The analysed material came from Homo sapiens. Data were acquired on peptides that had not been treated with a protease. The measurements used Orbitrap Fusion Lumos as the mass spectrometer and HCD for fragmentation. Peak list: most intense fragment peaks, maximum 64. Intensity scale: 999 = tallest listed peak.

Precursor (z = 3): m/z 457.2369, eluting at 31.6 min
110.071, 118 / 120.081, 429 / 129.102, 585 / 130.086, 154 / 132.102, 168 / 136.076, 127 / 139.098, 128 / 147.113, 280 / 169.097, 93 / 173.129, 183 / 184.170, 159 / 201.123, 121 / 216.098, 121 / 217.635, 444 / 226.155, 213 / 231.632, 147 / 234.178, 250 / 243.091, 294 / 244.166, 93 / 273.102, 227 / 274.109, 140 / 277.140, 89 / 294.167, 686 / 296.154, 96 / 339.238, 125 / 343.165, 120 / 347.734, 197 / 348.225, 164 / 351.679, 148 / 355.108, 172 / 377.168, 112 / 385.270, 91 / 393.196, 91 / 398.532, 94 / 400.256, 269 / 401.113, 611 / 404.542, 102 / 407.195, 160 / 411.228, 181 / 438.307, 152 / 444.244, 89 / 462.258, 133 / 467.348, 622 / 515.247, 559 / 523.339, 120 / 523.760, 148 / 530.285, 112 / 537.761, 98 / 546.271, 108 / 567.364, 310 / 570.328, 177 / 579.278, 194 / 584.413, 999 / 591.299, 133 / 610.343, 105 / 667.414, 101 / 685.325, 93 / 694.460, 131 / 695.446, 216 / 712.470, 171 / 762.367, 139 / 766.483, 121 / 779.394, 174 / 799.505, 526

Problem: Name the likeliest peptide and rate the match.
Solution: {"RHPAENGKSNFL": "99%"}

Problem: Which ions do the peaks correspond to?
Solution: 132.102 [y1 +L]; 294.167 [b2 +RH]; 462.258 [b4 +PA]; 231.632 [b4++]; 591.299 [b5 +E]; 296.154 [b5++]; 762.367 [b7 +NG]; 546.271 [b10++ +KSN]; 277.140 [b2-NH3]; 444.244 [b4-H2O]; 537.761 [b10-NH3++]; 110.071 [H immonium]; 120.081 [F immonium]

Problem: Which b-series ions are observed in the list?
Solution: b2, b4, b5, b7 and b10.

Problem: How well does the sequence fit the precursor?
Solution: Theoretical m/z 457.2372; mass error -0.7 ppm.

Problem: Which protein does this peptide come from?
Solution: Beta-2-microglobulin (B2M, P61769), residues 32 to 43.